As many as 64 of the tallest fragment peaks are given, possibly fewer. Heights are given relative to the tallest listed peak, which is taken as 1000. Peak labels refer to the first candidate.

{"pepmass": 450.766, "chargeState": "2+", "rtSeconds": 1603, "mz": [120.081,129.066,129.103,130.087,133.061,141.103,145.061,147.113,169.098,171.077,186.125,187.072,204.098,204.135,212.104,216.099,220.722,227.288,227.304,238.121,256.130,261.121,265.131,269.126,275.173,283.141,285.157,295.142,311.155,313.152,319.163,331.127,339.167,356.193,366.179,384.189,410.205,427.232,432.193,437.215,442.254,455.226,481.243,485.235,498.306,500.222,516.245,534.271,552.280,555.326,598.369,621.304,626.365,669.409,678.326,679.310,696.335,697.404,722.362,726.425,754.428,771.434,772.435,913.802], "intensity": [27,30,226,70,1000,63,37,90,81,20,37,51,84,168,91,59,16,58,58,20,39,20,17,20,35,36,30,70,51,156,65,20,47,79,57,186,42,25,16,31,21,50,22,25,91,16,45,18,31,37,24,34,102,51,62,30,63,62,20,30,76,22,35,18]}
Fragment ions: 129.103: y1-H2O, 130.087: y1-NH3, 147.113: y1, 186.125: y2-H2O, 204.135: y2, 275.173: y3, 442.254: precursor-NH3^2, 498.306: b4, 555.326: b5, 598.369: a6, 626.365: b6, 669.409: a7, 697.404: b7, 726.425: y8-H2O, 754.428: b8
Proposed peptide: RLIDGAAGK
Estimated confidence: very high
Other candidates: -
Molecular formula: C38H69N13O12; Monoisotopic mass: 899.5189 Da; Intensity explained: 26%; Backbone bonds with an ion: 5 of 8; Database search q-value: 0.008

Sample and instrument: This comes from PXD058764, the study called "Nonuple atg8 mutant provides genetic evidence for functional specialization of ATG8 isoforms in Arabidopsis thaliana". Organism: Arabidopsis thaliana. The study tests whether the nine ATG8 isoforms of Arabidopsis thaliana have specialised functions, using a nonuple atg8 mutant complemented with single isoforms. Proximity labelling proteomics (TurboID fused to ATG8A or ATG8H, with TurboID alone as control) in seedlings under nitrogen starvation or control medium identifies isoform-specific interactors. Cleaved with trypsin. The instrument was Orbitrap Exploris 480, and the fragmentation method was HCD.